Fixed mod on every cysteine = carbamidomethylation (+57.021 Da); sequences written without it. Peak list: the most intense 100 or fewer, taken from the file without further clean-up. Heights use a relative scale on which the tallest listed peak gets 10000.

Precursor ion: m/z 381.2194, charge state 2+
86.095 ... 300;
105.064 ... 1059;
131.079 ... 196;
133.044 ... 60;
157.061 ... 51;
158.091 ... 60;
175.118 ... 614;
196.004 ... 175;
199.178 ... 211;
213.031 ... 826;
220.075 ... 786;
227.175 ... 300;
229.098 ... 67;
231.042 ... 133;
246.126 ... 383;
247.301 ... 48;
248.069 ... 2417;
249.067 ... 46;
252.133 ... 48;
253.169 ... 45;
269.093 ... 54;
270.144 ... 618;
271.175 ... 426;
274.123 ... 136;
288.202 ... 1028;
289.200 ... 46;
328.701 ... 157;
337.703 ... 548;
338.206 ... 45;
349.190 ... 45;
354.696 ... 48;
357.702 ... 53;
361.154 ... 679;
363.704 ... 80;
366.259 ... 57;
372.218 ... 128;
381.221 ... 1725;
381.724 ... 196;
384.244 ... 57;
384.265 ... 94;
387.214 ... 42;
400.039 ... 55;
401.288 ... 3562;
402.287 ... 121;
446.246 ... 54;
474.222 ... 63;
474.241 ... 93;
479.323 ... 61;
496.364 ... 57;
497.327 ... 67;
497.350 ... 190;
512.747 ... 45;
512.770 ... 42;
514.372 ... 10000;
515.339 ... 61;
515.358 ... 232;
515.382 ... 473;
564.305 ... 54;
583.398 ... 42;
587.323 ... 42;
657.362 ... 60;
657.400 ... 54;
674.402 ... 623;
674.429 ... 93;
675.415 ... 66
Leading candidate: AAMSLLR (low); or MSAALLR (very low)
Observed mass: 760.424 Da
Identified fragments (first sequence): immonium L/I = 86.095; y1-17 = 158.091; y1 = 175.118; a3 = 246.126; y2-17 = 271.175; b3 = 274.123; y2 = 288.202; b4 = 361.154; p-18^2+ = 372.218; p^2+ = 381.221; p^2+ iso1 = 381.724; y3-17 = 384.265; y3 = 401.288; y3 iso1 = 402.287; a5 = 446.246; b5 = 474.241; b6 = 587.323

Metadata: Origin (species): Homo sapiens. iPSC protein digest analysed without prefractionation on a two-meter monolithic silica C18 capillary column coupled to a TripleTOF 5600; data searched with ProteinPilot, X!Tandem and Comet against UniProt/Swiss-Prot human. The sample: strain: 414C2 induced pluripotent stem cell line; material: cells. Proteins were cut into peptides with trypsin. For these measurements the instrument was TripleTOF 5600.